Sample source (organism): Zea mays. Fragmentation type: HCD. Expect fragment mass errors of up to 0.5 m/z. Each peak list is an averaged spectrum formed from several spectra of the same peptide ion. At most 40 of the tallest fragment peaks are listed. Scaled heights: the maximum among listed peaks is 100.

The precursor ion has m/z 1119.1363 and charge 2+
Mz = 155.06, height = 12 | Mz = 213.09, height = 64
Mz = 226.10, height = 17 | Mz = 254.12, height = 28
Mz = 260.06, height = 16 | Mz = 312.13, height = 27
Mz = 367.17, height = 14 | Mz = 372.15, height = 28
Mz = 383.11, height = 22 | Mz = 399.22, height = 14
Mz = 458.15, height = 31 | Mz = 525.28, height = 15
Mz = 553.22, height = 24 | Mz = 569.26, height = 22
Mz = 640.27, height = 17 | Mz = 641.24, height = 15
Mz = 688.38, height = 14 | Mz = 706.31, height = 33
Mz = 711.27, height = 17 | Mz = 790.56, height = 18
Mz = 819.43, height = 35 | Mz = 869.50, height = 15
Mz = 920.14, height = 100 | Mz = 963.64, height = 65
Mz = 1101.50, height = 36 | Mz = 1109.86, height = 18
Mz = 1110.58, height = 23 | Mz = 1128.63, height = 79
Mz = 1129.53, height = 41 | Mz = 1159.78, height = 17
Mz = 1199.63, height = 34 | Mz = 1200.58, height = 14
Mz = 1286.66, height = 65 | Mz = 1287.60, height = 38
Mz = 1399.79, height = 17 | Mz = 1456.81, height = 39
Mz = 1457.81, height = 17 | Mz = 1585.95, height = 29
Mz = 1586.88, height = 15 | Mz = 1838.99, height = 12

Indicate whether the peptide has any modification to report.
None.

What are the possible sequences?
IVVSPGVEGISAPLVLHGHDLK
Conf.: 99%

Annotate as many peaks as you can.
213.09 = b_2, 260.06 = y_2, 312.13 = b_3, 399.22 = b_4, 525.28 = a_6, 553.22 = b_6, 569.26 = y_5, 688.38 = y_6-H2O, 706.31 = y_6, 819.43 = y_7, 920.14 = y_18^2+, 963.64 = y_19^2+, 1109.86 = parent-H2O^2+, 1128.63 = y_10, 1129.53 = y_10 13C, 1199.63 = y_11, 1200.58 = y_11 13C, 1286.66 = y_12, 1287.60 = y_12 13C, 1399.79 = y_13, 1456.81 = y_14, 1457.81 = y_14 13C, 1585.95 = y_15, 1586.88 = y_15 13C, 1838.99 = y_18

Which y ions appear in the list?
y2, y5, y6, y7, y10, y11, y12, y13, y14, y15, y18 and y19.

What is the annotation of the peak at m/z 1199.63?
The peak at m/z 1199.63 is assigned to y_11, which represents the last 11 residues (APLVLHGHDLK), charge 1+.

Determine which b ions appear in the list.
b2, b3, b4 and b6.